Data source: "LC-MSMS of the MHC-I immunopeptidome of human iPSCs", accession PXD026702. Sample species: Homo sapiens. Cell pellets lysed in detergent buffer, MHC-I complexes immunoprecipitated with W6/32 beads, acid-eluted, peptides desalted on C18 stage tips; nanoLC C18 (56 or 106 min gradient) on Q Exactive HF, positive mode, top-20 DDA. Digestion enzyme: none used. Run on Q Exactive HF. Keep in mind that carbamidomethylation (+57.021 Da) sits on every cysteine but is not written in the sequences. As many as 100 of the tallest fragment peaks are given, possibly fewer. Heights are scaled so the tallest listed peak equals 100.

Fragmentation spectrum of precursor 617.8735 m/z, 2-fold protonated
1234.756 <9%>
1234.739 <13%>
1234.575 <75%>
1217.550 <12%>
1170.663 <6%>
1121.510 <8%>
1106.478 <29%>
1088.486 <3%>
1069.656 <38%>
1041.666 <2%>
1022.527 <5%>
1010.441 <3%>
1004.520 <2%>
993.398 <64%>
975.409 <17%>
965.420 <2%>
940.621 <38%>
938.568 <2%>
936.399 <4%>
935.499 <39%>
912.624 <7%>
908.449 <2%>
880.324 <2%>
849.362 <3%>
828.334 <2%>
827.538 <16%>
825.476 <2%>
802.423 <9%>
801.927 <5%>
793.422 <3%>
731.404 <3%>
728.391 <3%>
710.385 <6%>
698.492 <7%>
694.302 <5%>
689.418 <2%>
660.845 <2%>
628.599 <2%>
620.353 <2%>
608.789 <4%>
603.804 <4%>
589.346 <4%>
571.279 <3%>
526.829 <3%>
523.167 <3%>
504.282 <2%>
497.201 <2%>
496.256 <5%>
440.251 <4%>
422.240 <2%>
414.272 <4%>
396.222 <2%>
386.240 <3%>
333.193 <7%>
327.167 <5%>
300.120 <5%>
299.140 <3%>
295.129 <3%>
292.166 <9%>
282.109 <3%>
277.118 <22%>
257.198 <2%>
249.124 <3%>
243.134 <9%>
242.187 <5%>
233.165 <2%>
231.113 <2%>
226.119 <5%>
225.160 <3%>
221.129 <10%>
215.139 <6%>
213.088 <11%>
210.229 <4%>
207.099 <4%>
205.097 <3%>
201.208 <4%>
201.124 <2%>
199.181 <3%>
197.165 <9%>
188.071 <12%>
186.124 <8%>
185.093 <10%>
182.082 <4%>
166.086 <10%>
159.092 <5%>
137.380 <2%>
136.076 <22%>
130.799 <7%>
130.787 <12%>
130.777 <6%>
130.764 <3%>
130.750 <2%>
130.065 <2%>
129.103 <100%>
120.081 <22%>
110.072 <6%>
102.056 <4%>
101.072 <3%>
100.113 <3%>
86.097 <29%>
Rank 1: KKKTVIEIEF
Estimated probability: 99%
Calculated monoisotopic mass: 1233.7333 Da; Error: -0.7 ppm; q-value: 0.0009; From protein: WD repeat domain phosphoinositide-interacting protein 3 (WDR45B, Q5MNZ6); Order taken from the database: K3-I6
Assignments: {"86.097": "immonium L/I", "102.056": "immonium E", "120.081": "immonium F", "166.086": "y1", "257.198": "b2", "277.118": "y2-H2O", "295.129": "y2", "414.272": "b7++", "698.492": "b6", "731.404": "y6-H2O", "827.538": "b7", "912.624": "a8", "940.621": "b8", "1041.666": "a9", "1069.656": "b9", "1234.739": "parent"}
Looks chimeric with: DPSPQTIYKW/2 at m/z 617.81, with y1 205.097, b2 213.088, b3 300.120, y2 333.193, y3 496.256, y5 710.385, y7 935.499, y8 1022.527